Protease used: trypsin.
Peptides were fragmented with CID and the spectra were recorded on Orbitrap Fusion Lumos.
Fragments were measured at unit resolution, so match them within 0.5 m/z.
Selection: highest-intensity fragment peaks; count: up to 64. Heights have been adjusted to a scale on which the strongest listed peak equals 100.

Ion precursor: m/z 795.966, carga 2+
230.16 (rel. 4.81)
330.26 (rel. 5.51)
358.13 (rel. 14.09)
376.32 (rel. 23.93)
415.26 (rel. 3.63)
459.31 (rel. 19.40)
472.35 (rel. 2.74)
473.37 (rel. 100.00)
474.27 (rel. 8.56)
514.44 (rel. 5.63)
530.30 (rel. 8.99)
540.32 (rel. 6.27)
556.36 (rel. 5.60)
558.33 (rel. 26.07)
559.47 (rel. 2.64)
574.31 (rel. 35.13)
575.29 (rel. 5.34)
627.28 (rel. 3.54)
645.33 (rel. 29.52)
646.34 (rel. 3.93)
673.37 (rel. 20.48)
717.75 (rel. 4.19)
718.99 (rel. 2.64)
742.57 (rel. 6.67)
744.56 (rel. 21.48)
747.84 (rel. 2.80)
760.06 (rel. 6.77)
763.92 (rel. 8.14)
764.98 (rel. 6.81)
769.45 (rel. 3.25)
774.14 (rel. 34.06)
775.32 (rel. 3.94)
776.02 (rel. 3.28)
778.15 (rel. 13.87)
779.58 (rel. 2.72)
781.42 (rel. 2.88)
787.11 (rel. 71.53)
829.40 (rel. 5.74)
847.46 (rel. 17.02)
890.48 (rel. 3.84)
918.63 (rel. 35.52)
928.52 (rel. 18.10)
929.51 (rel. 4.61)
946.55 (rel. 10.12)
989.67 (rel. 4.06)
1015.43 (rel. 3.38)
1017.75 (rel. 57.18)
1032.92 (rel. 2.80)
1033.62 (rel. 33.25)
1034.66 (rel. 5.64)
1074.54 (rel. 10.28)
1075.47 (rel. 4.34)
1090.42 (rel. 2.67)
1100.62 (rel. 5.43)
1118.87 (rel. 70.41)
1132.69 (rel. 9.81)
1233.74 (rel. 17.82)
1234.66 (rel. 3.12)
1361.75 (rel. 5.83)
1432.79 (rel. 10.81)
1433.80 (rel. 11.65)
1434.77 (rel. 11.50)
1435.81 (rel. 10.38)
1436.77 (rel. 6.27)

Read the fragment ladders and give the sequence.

Precursor at m/z 795.966 and 2+, hence neutral mass 1589.917 Da.

Here is the y series, read from the C-terminus and starting from water plus a proton (19.018):
y1 376.32: +357.30 = K(+229.16)
y2 473.37: +97.05 = P
y3 574.31: +100.94 = T
y4 673.37: +99.06 = V
y5 744.56: +71.19 = A
y? 946.55: +201.99 = possibly A + M, or D + S, or T + T (order not shown)
y? 1033.62: +87.07 = S
y? 1132.69: +99.07 = V
y? 1233.74: +101.05 = T
Final y -> MH+: 357.18 = Q with the terminal +229.16

The b ions, taken from the N-terminus, build up from a proton (1.007):
b1 358.13: +357.12 = Q with the terminal +229.16
b2 459.31: +101.18 = T
b3 558.33: +99.02 = V
b4 645.33: +87.00 = S
b? 847.46: +202.13 = possibly A + M, or D + S, or T + T (order not shown)
b? 918.63: +71.17 = A
b? 1017.75: +99.12 = V
Spacing between the final b ion and MH+ minus water: 555.16 = a gap, left open

What the steps support is (tmt)-QTVS[202.13 Da]AVTPK(tmt); they leave the rest open.

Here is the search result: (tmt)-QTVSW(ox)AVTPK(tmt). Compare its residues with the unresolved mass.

W(ox) accounts for the 202.13 gap (calc. 202.074).
Its calculated mass is 1589.918 Da, and the precursor gives 1589.917.

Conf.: 90%
Fragment annotation: 330.26: a1, 358.13: b1, 376.32: y1, 459.31: b2, 473.37: y2, 474.27: y2+i, 530.30: a3, 540.32: b3-H2O, 556.36: y3-H2O, 558.33: b3, 559.47: b3+i, 574.31: y3, 575.29: y3+i, 627.28: b4-H2O, 645.33: b4, 646.34: b4+i, 673.37: y4, 744.56: y5, 787.11: prec-H2O²⁺, 829.40: b5-H2O, 847.46: b5, 890.48: a6, 918.63: b6, 928.52: y6-H2O, 946.55: y6, 989.67: a7, 1017.75: b7, 1033.62: y7, 1034.66: y7+i, 1100.62: b8-H2O, 1132.69: y8, 1233.74: y9, 1234.66: y9+i